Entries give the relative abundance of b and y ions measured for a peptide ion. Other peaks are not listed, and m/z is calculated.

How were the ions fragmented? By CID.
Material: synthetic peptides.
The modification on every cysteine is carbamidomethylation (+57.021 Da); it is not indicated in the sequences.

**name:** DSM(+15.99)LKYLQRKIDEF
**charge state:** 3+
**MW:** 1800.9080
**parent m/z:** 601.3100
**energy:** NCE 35
# Peak m/z	RA	assignment
203.066	4	b2
295.129	7	y2
296.144	3	b5^2+
326.171	1	y5^2+
350.102	13	b3
404.222	3	y6^2+
410.156	3	y3
434.218	2	b7^2+
463.186	6	b4
468.251	7	y7^2+
498.247	6	b8^2+
523.240	12	y4
524.793	23	y8^2+
576.298	12	b9^2+
591.281	3	b5
606.325	15	y9^2+
640.345	10	b10^2+
651.335	7	y5
670.372	47	y10^2+
696.887	40	b11^2+
726.914	74	y11^2+
754.344	100	b6
754.401	100	b12^2+
800.432	29	y12^2+
807.436	3	y6
818.922	88	b13^2+
843.948	4	y13^2+
867.428	2	b7
935.495	3	y7
995.487	1	b8
1048.579	3	y8
1151.588	1	b9
1211.642	1	y9
1279.683	1	b10

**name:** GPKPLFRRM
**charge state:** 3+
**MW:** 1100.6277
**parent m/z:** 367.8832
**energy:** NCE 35
# Peak m/z	RA	assignment
142.092	1	b3^2+
150.058	1	y1
155.081	5	b2
231.634	1	y3^2+
247.160	1	b5^2+
283.176	2	b3
305.168	3	y4^2+
306.159	1	y2
361.710	7	y5^2+
380.229	1	b4
398.745	2	b7^2+
410.237	100	y6^2+
462.261	1	y3
474.284	41	y7^2+
476.796	2	b8^2+
493.313	3	b5
522.810	5	y8^2+
609.329	1	y4
640.382	1	b6
722.413	1	y5
796.483	1	b7

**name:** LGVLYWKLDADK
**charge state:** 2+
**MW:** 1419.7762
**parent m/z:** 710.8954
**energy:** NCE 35
# Peak m/z	RA	assignment
262.140	4	y2
270.181	22	b3
333.177	24	y3
345.195	1	y6^2+
383.265	7	b4
438.235	3	y7^2+
448.204	16	y4
487.297	1	b8^2+
519.766	11	y8^2+
546.329	10	b5
561.288	30	y5
576.308	61	y9^2+
580.329	1	b10^2+
625.843	31	y10^2+
637.843	2	b11^2+
654.353	39	y11^2+
689.383	40	y6
732.408	12	b6
860.503	7	b7
875.462	98	y7
973.587	14	b8
1038.526	100	y8
1088.614	37	b9
1151.609	29	y9
1159.651	8	b10
1250.678	2	y10
1274.678	22	b11
1307.699	2	y11

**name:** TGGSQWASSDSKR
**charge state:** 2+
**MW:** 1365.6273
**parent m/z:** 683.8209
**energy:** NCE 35
# Peak m/z	RA	assignment
216.098	3	b3
303.130	6	b4
303.214	6	y2
340.172	1	y6^2+
375.691	1	y7^2+
390.246	39	y3
431.188	7	b5
468.730	2	y8^2+
505.273	10	y4
532.760	6	y9^2+
576.276	15	y10^2+
592.305	25	y5
604.786	36	y11^2+
617.268	13	b6
633.297	17	y12^2+
679.337	19	y6
688.305	3	b7
750.374	100	y7
775.337	3	b8
862.369	2	b9
936.453	83	y8
977.396	13	b10
1064.428	11	b11
1064.512	11	y9
1151.544	2	y10
1192.523	5	b12
1208.565	1	y11
1265.587	1	y12

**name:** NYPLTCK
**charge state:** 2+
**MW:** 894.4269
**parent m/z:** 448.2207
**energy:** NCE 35
# Peak m/z	RA	assignment
147.113	1	y1
261.141	1	y4^2+
278.114	44	b2
307.143	1	y2
309.668	9	y5^2+
375.166	1	b3
391.199	3	y6^2+
408.191	1	y3
488.250	1	b4
521.275	1	y4
589.298	1	b5
618.328	100	y5
749.329	1	b6
781.391	1	y6

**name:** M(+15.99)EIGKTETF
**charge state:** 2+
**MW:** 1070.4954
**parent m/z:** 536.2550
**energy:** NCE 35
# Peak m/z	RA	assignment
166.086	13	y1
267.134	21	y2
277.085	31	b2
288.147	1	b5^2+
313.163	1	y5^2+
338.670	1	b6^2+
390.169	74	b3
396.177	1	y3
398.216	2	y7^2+
403.192	3	b7^2+
447.191	4	b4
453.715	45	b8^2+
462.737	2	y8^2+
497.224	5	y4
575.286	5	b5
625.319	6	y5
676.333	4	b6
682.341	100	y6
795.425	60	y7
805.376	30	b7
906.424	34	b8
924.467	3	y8

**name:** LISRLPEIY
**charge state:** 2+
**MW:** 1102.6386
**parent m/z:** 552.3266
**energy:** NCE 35
# Peak m/z	RA	assignment
182.081	16	y1
227.175	11	b2
235.658	1	b4^2+
292.200	1	b5^2+
295.165	12	y2
314.207	1	b3
340.726	1	b6^2+
405.248	26	b7^2+
424.208	1	y3
439.243	2	y7^2+
461.790	100	b8^2+
470.309	6	b4
495.785	3	y8^2+
521.261	31	y4
583.393	32	b5
634.345	6	y5
680.445	3	b6
790.446	2	y6
809.488	41	b7
877.478	51	y7
922.572	61	b8
990.562	1	y8

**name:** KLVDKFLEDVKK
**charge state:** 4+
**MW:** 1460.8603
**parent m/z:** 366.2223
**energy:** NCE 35
# Peak m/z	RA	assignment
138.108	1	y2^2+
147.113	6	y1
163.773	1	y4^3+
171.131	1	b3^2+
187.642	100	y3^2+
195.464	1	b5^3+
206.787	1	y5^3+
242.186	1	b2
245.155	4	y4^2+
275.208	12	y2
282.181	1	b7^3+
292.692	1	b5^2+
293.504	14	y7^3+
309.676	1	y5^2+
325.195	1	b8^3+
336.203	11	y8^3+
341.255	2	b3
366.219	1	y6^2+
366.226	1	b6^2+
374.276	1	y3
374.545	1	y9^3+
407.568	6	y10^3+
422.768	2	b7^2+
439.259	15	b11^3+
439.753	15	y7^2+
445.262	13	y11^3+
456.282	4	b4
487.289	1	b8^2+
489.303	4	y4
503.800	1	y8^2+
544.803	41	b9^2+
561.314	4	y9^2+
584.377	3	b5
594.337	1	b10^2+
610.848	2	y10^2+
618.346	2	y5
731.430	1	y6
731.445	1	b6
844.529	1	b7
878.498	1	y7

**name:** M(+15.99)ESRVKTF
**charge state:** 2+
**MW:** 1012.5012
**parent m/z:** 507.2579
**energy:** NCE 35
# Peak m/z	RA	assignment
166.086	9	y1
247.652	1	y4^2+
267.134	27	y2
277.085	7	b2
310.147	1	b5^2+
374.195	18	b6^2+
395.229	8	y3
424.718	100	b7^2+
433.740	14	y7^2+
494.297	5	y4
520.218	6	b4
619.287	8	b5
650.398	3	y5
737.430	12	y6
747.382	62	b6
848.429	3	b7
866.473	2	y7